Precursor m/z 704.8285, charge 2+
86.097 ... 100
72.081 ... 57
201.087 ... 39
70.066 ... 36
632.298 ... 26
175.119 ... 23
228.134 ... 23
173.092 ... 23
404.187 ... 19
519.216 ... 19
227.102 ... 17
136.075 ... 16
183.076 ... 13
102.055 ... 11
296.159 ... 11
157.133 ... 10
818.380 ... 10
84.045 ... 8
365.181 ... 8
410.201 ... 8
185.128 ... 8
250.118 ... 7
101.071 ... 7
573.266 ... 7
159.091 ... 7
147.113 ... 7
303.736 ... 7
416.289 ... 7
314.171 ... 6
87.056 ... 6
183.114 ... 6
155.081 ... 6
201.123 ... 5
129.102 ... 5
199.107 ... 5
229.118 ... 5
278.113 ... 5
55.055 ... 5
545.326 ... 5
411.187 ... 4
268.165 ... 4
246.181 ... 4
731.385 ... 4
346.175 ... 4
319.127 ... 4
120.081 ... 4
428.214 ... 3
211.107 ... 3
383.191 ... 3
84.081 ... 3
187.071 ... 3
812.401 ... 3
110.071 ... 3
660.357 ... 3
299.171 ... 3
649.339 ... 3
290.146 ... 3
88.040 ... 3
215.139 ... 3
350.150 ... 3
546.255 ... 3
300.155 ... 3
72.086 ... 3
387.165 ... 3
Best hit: EALNYWLDNDR (high, 99%)
Mods: none; Theoretical neutral mass: 1407.6419 Da; Precursor error: +0.4 ppm; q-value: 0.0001; Observed mass: 1407.642 Da
Fragment ions: 175.119 = y1 | 290.146 = y2 | 404.187 = y3 | 519.216 = y4 | 632.298 = y5 | 818.380 = y6 | 201.087 = b2 | 314.171 = b3 | 428.214 = b4 | 387.165 = y3-NH3 | 183.076 = b2-H2O | 296.159 = b3-H2O | 410.201 = b4-H2O | 411.187 = b4-NH3 | 573.266 = b5-H2O | 102.055 = a1 | 173.092 = a2 | 157.133 = internal AL-CO | 185.128 = internal AL | 201.123 = internal LD-CO | 229.118 = internal LD | 250.118 = internal NY-CO | 278.113 = internal NY | 299.171 = internal ALN | 350.150 = internal YW | 84.045 = Imm-E-H2O | 86.097 = Imm-L/I | 87.056 = Imm-N | 88.040 = Imm-D | 136.075 = Imm-Y | 159.091 = Imm-W
Further peaks fit a co-eluting peptide: VQNHLGYPEVELADEGLVK [z=3] - 147.113 = y1 | 228.134 = b2 | 246.181 = y2 | 416.289 = y4 | 545.326 = y5 | 649.339 = b6 | 660.357 = y6 | 812.401 = b7

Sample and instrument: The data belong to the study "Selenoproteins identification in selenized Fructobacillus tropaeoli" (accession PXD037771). The analysed material came from Fructobacillus tropaeoli. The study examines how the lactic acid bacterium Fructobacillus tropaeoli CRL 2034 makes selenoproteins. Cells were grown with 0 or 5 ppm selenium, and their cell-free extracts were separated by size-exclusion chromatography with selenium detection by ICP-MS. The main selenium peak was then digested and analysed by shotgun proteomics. Sample conditions: strain: CRL 2034; material: cell-free extract; medium: MRSf; time: 24 h growth; extract: size-exclusion chromatography selenium peak fraction, trypsin digest. Proteins were proteolysed with trypsin. The fragmentation method was HCD, and the measurements were made on Q Exactive HF.